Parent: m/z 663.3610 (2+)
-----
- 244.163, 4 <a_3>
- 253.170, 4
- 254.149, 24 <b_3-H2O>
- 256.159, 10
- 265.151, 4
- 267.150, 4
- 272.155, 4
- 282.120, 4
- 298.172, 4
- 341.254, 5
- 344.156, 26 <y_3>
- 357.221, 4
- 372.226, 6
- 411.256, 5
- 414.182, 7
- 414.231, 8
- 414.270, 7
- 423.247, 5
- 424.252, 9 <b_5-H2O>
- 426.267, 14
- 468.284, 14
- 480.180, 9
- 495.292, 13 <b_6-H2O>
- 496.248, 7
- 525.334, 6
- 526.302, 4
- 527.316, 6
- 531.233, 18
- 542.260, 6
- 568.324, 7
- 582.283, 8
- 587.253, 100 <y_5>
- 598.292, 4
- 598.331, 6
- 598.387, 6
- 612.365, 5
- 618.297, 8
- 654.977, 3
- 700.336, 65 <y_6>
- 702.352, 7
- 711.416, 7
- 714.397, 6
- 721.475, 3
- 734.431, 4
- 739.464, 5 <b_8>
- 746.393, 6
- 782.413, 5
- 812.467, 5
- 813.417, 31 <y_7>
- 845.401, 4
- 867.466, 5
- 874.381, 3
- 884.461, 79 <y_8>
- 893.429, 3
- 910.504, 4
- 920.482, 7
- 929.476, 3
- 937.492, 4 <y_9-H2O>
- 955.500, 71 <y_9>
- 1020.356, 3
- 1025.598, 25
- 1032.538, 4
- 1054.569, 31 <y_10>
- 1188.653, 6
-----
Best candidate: GTIVAALLGWTSH
Posterior probability: 99%
Alternatives: none close
Mods: none
Error: -4.9 ppm
Intensity explained: 59%
Cleavages seen: 7 of 12
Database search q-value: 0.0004
Precursor neutral mass: 1324.707 Da

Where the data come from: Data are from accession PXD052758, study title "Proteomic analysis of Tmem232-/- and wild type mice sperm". The sample material stems from Mus musculus. Sample conditions: material: sperm from caudal epididymis; time: 8 weeks old; multiplexed genotypes: Tmem232 knockout and wild type. The enzyme used for digestion was trypsin. The data come from timsTOF Pro. Processing: isotope clusters collapsed and converted to charge 1; other peaks left as measured.